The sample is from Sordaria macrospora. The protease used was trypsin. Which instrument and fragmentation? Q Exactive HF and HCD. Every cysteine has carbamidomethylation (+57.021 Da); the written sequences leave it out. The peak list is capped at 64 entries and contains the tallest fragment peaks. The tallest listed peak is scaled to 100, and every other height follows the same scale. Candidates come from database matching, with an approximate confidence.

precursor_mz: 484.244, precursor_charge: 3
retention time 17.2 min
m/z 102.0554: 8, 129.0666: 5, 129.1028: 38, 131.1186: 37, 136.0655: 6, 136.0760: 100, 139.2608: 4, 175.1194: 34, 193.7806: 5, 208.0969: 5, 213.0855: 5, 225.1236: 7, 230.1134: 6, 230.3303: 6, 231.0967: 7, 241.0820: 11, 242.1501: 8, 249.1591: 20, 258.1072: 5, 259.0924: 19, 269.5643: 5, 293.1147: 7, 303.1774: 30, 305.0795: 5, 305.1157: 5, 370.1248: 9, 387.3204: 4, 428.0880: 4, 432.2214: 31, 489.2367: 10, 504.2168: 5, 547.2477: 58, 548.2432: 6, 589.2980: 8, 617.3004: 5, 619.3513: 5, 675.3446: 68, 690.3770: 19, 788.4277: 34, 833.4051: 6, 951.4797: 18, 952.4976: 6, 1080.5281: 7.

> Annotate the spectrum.
136.0760 is imm. Y, 675.3446 is y5, 547.2477 is y4, 175.1194 is y1, 788.4277 is y6, 432.2214 is y3, 303.1774 is y2, 259.0924 is EE internal, 951.4797 is y7, 241.0820 is EE-H2O internal, 242.1501 is b2, 102.0554 is imm. E, 1080.5281 is y8, 225.1236 is b2-NH3, 293.1147 is EY internal, 231.0967 is EE-CO internal, 230.1134 is QE-CO internal, 258.1072 is QE internal

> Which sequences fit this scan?
LQEEYIKDEQR (0.99)

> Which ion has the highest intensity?
The signal at m/z 136.0760 is annotated imm. Y: the immonium ion of tyrosine.

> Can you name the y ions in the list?
y1, y2, y3, y4, y5, y6, y7 and y8.